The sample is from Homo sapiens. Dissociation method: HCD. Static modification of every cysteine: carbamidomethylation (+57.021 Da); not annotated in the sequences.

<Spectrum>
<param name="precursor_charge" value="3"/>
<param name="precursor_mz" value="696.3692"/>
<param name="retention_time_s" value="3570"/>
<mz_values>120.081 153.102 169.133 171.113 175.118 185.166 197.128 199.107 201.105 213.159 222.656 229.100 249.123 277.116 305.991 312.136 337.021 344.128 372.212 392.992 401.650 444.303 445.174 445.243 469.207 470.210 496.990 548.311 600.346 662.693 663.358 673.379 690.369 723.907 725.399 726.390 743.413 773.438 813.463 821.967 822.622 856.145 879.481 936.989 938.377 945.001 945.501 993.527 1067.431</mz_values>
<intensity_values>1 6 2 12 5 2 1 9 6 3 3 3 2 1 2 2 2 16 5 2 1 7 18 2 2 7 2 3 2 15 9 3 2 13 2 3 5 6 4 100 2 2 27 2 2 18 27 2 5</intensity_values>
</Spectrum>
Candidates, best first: {"TPMDPVTFIQTLPSDLRR": "99%"}
Elemental formula: C92H151N25O28S; Calculated monoisotopic mass: 2086.0881 Da; Bond coverage: 10 of 17; Protein match: E3 ubiquitin-protein ligase HUWE1 (HUWE1, Q7Z6Z7); Observed mass: 2086.086 Da
Peak labels:
120.081  immonium F
169.133  PV-CO internal
171.113  a2
175.118  y1
197.128  PV internal
199.107  b2
201.105  PM-CO internal
222.656  y3(2+)
229.100  PM internal
249.123  TF internal
312.136  b3-H2O
344.128  PMD internal
372.212  y6(2+)
444.303  y3
445.174  b4
445.243  PVTF internal
673.379  y11(2+)
690.369  p-H2O(3+)
723.907  y12(2+)
725.399  y6-H2O
726.390  y6-NH3
743.413  y6
773.438  y13(2+)
821.967  y14(2+)
879.481  y15(2+)
945.001  y16(2+)
945.501  y16(2+) M+1
993.527  y17(2+)